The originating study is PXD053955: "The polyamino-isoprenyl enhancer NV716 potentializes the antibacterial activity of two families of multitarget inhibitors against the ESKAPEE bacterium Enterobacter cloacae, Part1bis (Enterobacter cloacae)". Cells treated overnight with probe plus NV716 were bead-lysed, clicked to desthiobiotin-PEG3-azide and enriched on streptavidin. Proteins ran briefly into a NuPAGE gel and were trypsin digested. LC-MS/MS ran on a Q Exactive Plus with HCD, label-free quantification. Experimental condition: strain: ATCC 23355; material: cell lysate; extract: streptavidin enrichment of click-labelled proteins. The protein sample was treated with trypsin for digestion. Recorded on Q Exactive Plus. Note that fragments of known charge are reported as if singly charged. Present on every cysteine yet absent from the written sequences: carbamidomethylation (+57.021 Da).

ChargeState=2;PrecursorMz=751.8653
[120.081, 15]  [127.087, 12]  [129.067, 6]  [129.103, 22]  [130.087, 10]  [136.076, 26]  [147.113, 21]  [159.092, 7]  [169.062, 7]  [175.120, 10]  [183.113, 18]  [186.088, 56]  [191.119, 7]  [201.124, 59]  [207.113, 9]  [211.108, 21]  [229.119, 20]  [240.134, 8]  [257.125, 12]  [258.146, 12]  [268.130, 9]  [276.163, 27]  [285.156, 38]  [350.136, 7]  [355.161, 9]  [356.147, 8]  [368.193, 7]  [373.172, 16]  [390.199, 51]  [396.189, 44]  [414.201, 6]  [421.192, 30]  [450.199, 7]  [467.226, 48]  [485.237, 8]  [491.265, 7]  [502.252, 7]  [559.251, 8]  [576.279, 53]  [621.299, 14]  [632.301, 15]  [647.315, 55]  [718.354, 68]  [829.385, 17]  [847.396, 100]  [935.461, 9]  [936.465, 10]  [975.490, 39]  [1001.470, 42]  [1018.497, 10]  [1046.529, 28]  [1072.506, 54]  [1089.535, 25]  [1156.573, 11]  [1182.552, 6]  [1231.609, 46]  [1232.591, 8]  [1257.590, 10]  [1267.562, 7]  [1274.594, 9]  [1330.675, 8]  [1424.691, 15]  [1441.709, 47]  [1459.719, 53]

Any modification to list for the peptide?
Yes. The peptide carries the following: carbamylation on K6.

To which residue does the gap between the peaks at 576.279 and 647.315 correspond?
Taking the difference yields 71.036, in agreement with alanine (A), residue mass 71.037.

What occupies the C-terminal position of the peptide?
K, that is, lysine.

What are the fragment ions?
y1+ +K = 147.113 | y3+ +NE = 390.199 | y4+ +W = 576.279 | y5+ +A = 647.315 | y6+ +A = 718.354 | y7+ +E = 847.396 | y8+ +K[Carbamyl] = 1018.497 | y9+ +A = 1089.535 | b2+ +EV = 229.119 | b4+ +GQ = 414.201 | b5+ +A = 485.237 | y1-H2O+ = 129.103 | y1-NH3+ = 130.087 | y3-NH3+ = 373.172 | y4-NH3+ = 559.251 | y7-H2O+ = 829.385 | y8-NH3+ = 1001.470 | y9-NH3+ = 1072.506 | y11-NH3+ = 1257.590 | b2-H2O+ = 211.108 | b3-H2O+ = 268.130 | b4-H2O+ = 396.189 | b5-H2O+ = 467.226 | a2+ = 201.124 | a3+ = 258.146 | internal GQ = 186.088 | internal GQA = 257.125 | internal VGQ = 285.156 | immonium W = 159.092

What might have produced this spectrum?
EVGQAK[Carbamyl]EAAWNEK
Assignment confidence: 90%
Competing matches: -

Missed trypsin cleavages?
Zero missed sites.

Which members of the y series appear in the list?
y1, y3, y4, y5, y6, y7, y8 and y9.

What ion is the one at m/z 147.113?
The signal at m/z 147.113 is annotated y1+: the last residue (K), charge 1+.